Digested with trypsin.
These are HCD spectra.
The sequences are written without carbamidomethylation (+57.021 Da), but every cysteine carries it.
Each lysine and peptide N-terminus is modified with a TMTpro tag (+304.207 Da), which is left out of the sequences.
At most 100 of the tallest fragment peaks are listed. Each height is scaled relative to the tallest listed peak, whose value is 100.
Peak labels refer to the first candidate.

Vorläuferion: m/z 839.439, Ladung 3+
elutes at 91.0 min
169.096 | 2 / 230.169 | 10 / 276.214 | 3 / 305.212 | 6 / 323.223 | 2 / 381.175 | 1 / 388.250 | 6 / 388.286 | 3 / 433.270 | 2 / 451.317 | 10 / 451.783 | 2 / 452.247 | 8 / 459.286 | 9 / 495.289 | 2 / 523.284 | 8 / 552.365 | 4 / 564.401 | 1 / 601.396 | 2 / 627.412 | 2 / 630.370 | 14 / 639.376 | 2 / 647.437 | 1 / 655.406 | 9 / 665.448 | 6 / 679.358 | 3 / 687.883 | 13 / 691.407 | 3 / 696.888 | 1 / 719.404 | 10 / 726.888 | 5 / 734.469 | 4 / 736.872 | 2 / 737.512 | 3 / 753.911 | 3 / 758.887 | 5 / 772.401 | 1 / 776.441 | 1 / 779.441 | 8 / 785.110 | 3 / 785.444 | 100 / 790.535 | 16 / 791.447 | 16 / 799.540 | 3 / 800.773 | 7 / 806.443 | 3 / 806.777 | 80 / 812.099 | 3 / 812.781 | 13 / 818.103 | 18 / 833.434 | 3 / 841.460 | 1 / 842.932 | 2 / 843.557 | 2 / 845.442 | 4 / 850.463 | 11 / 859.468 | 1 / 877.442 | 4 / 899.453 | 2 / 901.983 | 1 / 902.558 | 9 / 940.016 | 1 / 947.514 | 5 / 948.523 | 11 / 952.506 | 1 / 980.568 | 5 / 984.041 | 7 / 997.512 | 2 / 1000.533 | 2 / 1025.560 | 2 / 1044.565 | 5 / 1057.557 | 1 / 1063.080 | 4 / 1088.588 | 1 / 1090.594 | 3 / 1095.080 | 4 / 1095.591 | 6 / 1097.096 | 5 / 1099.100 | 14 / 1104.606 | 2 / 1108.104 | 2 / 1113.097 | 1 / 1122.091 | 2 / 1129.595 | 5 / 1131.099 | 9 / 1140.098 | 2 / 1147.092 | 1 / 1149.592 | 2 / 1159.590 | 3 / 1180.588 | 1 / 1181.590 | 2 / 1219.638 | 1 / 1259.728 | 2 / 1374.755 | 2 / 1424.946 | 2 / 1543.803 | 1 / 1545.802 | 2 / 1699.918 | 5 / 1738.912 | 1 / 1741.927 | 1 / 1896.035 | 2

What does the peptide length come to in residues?
17 residues in total.

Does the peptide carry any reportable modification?
Yes, it bears oxidation on M1 and phosphorylation on S14.

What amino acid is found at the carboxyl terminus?
Lysine [K].

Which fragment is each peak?
451.317 = y1 +K | 552.365 = y2 +T | 665.448 = y3 +L | 1000.533 = y6 +PAS(ph) | 679.358 = y9^2 +SNR | 736.872 = y10^2 +D | 899.453 = y13^2 +PLD | 997.512 = y15^2 +PV | 452.247 = b1 +M(ox) | 523.284 = b2 +A | 719.404 = b4 +PV | 1044.565 = b7 +PLD | 1159.590 = b8 +D | 758.887 = b11^2 +SNR | 842.932 = b13^2 +PA | 647.437 = y3-H2O | 734.469 = y4-H3PO4 | 902.558 = y6-H3PO4 | 451.783 = y6-H3PO4^2 | 1259.728 = y9-H3PO4 | 630.370 = y9-H3PO4^2 | 1374.755 = y10-H3PO4 | 687.883 = y10-H3PO4^2 | 1699.918 = y13-H3PO4 | 850.463 = y13-H3PO4^2 | 1896.035 = y15-H3PO4 | 948.523 = y15-H3PO4^2 | 984.041 = y16-H3PO4^2 | 459.286 = b2-CH4SO | 655.406 = b4-CH4SO | 980.568 = b7-CH4SO | 1095.591 = b8-CH4SO | 877.442 = b14-H3PO4^2 | 495.289 = a2 | 691.407 = a4 | 806.777 = prec-H3PO4^3 | 818.103 = prec-CH4SO^3 | 833.434 = prec-H2O^3 | 305.212 = whole tag

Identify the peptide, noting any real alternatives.
M(ox)APVPLDDSNRPAS(ph)LTK
Assignment confidence: almost certain, 99%
Alternatives: -

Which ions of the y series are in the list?
y1, y2, y3, y6, y9, y10, y13 and y15.

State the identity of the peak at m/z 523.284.
m/z 523.284 corresponds to b2, i.e. the first 2 residues (MA), charge 1+.

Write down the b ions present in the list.
b1, b2, b4, b7, b8, b11 and b13.